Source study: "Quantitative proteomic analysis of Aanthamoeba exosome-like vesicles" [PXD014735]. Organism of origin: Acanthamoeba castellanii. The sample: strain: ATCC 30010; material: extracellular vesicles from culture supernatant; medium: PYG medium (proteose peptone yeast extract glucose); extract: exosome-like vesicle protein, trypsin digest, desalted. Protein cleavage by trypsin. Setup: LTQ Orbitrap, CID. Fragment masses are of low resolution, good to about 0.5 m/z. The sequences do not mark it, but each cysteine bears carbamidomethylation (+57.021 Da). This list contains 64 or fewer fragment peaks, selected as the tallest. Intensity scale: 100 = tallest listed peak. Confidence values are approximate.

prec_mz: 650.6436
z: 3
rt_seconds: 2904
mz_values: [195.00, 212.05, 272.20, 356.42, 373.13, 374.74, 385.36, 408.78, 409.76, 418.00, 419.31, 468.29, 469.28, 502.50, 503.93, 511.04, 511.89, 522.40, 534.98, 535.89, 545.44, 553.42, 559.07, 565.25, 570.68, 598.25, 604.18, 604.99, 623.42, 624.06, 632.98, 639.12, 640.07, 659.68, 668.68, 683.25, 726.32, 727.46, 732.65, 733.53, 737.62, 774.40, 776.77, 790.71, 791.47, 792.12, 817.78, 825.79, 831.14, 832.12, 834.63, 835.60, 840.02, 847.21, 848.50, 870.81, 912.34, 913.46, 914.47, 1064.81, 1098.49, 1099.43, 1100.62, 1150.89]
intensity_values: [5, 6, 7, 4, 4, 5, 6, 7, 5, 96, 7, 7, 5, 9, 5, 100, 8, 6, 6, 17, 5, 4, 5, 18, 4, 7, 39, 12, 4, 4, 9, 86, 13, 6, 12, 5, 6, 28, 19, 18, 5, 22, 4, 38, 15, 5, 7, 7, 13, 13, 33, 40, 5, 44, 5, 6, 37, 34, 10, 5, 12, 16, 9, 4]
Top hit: QELDEEWWPNTHIPR (confident)
PTMs: none; Chemical formula: C88H124N24O27; Monoisotopic mass: 1948.9068 Da; Error: +1.1 ppm; Explained intensity: 54%; Protein match: linoleate 8R-lipoxygenase (ACA1_097600, L8GJT1); Residues: 582-596; Stretches of unproven order: Q1-E2, P9-N10, P14-R15
Marked peaks: 272.20 is y2, 385.36 is y3, 418.00 is y7^2, 468.29 is b4-H2O, 511.04 is y8^2, 522.40 is y4, 565.25 is y13^3, 604.18 is y9^2, 623.42 is y5, 668.68 is y10^2, 726.32 is b6-H2O, 732.65 is y11^2, 774.40 is b12-H2O^2, 790.71 is y12^2, 831.14 is b13-H2O^2, 834.63 is y7, 840.02 is b13^2, 847.21 is y13^2, 912.34 is b7-H2O, 1098.49 is b8-H2O, 1099.43 is b8-NH3, 1100.62 is b8-NH3 iso1